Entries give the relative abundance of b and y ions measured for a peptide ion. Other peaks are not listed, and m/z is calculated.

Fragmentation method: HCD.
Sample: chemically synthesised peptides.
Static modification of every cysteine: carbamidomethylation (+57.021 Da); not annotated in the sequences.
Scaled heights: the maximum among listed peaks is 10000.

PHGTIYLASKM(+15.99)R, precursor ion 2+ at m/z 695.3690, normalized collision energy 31
'175.119','1000' <y1+>
'235.119','10000' <b2+>
'292.140','1200' <b3+>
'322.154','300' <y2+>
'393.188','1100' <b4+>
'506.272','1300' <b5+>
'537.281','700' <y4+>
'578.313','1000' <y10++>
'608.318','1700' <y5+>
'646.843','7202' <y11++>
'669.336','700' <b6+>
'721.403','1400' <y6+>
'782.420','300' <b7+>
'884.466','3101' <y7+>
'997.550','1400' <y8+>
'1098.598','1000' <y9+>
'1155.619','6001' <y10+>
'1292.678','300' <y11+>

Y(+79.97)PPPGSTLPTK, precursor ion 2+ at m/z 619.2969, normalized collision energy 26
'147.113','200' <y1+>
'341.090','2700' <b2+>
'345.213','1000' <y3+>
'400.729','400' <y8++>
'438.142','100' <b3+>
'449.256','10000' <y9++>
'458.297','100' <y4+>
'497.782','3501' <y10++>
'646.377','100' <y6+>
'703.398','300' <y7+>
'800.451','2000' <y8+>
'893.380','500' <b8+>
'897.504','7202' <y9+>

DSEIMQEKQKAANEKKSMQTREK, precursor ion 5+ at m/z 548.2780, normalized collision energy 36
'147.113','1691' <y1+>
'203.066','10000' <b2+>
'276.155','563' <y2+>
'332.109','4226' <b3+>
'379.213','704' <y9+++>
'396.705','704' <y6++>
'432.257','845' <y3+>
'440.221','2113' <y7++>
'445.193','563' <b4+>
'460.242','563' <y11+++>
'483.921','986' <y12+++>
'504.269','6338' <y8++>
'507.600','1691' <y13+++>
'533.304','3804' <y4+>
'550.298','1691' <y14+++>
'568.316','4648' <y9++>
'592.984','845' <y15+++>
'620.316','563' <b16+++>
'632.838','1409' <y10++>
'635.683','2817' <y16+++>
'661.363','3943' <y5+>
'678.697','5068' <y17+++>
'689.859','3098' <y11++>
'721.383','4084' <y18+++>
'725.378','6196' <y12++>
'760.896','6899' <y13++>
'765.063','9575' <y19+++>
'792.403','2253' <y6+>
'802.758','1267' <y20+++>
'824.944','3098' <y14++>
'864.423','423' <b22+++>
'879.435','7744' <y7+>
'888.973','1971' <y15++>
'953.020','1267' <y16++>
'1007.530','2957' <y8+>
'1017.542','704' <y17++>
'1135.625','423' <y9+>

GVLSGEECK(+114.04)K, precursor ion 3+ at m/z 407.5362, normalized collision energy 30
'147.113','3701' <y1+>
'157.097','7500' <b2+>
'270.181','1100' <b3+>
'275.144','300' <y3++>
'339.666','300' <y4++>
'389.251','3999' <y2+>
'404.187','3401' <y5++>
'432.698','1899' <y6++>
'476.214','5200' <y7++>
'532.756','1100' <y8++>
'549.281','6401' <y3+>
'582.290','500' <y9++>
'678.324','7300' <y4+>
'807.367','3799' <y5+>
'864.388','9199' <y6+>
'951.420','10000' <y7+>

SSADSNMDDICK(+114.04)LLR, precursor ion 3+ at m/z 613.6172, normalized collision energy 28
'175.071','5498' <b2+>
'175.119','3799' <y1+>
'288.203','2400' <y2+>
'361.135','1100' <b4+>
'401.287','2300' <y3+>
'402.231','900' <y5++>
'448.167','400' <b5+>
'458.773','1000' <y6++>
'516.287','600' <y7++>
'573.800','1100' <y8++>
'639.321','1700' <y9++>
'643.425','2400' <y4+>
'696.342','2900' <y10++>
'739.858','5898' <y11++>
'797.372','6201' <y12++>
'803.456','6499' <y5+>
'832.890','10000' <y13++>
'876.406','1801' <y14++>
'916.540','1200' <y6+>
'923.305','1100' <b9+>
'1031.567','2100' <y7+>
'1146.594','3601' <y8+>
'1277.634','1600' <y9+>

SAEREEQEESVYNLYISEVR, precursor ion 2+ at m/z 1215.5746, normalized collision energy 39
'159.076','2222' <b2+>
'175.119','9258' <y1+>
'274.187','10000' <y2+>
'288.119','741' <b3+>
'403.230','741' <y3+>
'444.220','2964' <b4+>
'490.262','2964' <y4+>
'573.263','1852' <b5+>
'588.244','1852' <b10++>
'603.346','2222' <y5+>
'637.778','370' <b11++>
'702.305','4075' <b6+>
'766.409','2964' <y6+>
'830.364','1852' <b7+>
'832.874','1852' <b14++>
'879.493','2222' <y7+>
'959.406','3333' <b8+>
'993.536','2222' <y8+>
'1072.019','2593' <y17++>
'1088.449','2964' <b9+>
'1156.600','3704' <y9+>
'1175.481','2593' <b10+>
'1255.668','1111' <y10+>
'1274.550','4075' <b11+>
'1342.700','4443' <y11+>
'1437.613','1482' <b12+>
'1471.743','2593' <y12+>
'1551.656','2593' <b13+>
'1600.785','2222' <y13+>
'1664.740','370' <b14+>
'1728.844','1482' <y14+>
'1827.803','741' <b15+>
'1857.886','741' <y15+>
'1986.929','370' <y16+>